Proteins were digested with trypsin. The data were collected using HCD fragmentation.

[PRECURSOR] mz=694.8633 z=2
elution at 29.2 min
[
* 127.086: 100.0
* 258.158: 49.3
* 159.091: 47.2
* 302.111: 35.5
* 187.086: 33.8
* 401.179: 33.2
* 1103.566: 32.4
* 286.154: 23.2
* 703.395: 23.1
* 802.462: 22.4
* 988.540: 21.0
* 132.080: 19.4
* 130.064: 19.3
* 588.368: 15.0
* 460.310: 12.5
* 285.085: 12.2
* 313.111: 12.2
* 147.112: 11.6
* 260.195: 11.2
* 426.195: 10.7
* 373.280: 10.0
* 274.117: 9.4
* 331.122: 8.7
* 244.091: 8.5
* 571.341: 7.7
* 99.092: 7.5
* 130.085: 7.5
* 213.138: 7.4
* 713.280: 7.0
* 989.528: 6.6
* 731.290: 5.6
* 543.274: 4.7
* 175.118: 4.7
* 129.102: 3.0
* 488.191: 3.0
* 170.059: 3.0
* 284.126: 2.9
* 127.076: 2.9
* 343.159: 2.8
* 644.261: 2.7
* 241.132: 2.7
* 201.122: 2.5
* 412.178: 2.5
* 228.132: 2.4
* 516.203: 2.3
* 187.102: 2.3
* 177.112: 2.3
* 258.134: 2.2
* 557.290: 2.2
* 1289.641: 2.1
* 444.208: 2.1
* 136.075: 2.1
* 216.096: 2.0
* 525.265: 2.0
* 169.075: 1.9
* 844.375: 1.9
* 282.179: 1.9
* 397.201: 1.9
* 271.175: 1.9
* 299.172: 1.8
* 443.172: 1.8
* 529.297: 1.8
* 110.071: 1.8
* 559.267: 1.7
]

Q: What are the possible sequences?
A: VWDWVDQSLIK, high

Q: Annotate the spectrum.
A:
129.102 y1-H2O
130.085 y1-NH3
147.112 y1
159.091 immonium W
201.122 SL internal
216.096 QS internal
244.091 DQ internal
258.158 a2
260.195 y2
274.117 WD-CO internal
286.154 b2
302.111 WD internal
313.111 DQS-H2O internal
331.122 DQS internal
343.159 VDQ internal
373.280 y3
401.179 b3
444.208 DQSL internal
460.310 y4
488.191 WDW internal
516.203 DWVD internal
571.341 y5-NH3
588.368 y5
703.395 y6
802.462 y7
988.540 y8
1103.566 y9
1289.641 y10

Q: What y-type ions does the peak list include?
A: y1, y2, y3, y4, y5, y6, y7, y8, y9 and y10.

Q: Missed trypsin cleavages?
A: No missed cleavages.

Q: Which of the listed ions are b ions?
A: b2 and b3.